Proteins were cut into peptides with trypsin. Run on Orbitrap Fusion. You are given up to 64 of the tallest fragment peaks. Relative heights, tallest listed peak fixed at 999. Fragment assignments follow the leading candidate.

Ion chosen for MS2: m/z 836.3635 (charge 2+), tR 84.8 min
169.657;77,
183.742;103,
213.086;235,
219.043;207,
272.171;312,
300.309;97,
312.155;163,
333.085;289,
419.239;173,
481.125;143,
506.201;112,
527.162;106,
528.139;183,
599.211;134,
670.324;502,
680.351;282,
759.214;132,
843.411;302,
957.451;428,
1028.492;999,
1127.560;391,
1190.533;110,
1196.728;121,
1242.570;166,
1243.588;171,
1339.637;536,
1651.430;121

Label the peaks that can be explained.
y2 at 272.171 | y3 at 419.239 | y5 at 680.351 | y6 at 843.411 | y7 at 957.451 | y8 at 1028.492 | y9 at 1127.560 | y11 at 1339.637 | y11^2 at 670.324 | b2 at 219.043 | b3 at 333.085 | b5-NH3 at 528.139 | internal PD at 213.086 | internal PDV at 312.155

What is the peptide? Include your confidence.
C[+58.0055]GNPDVANYNFFPR (prob. 0.99)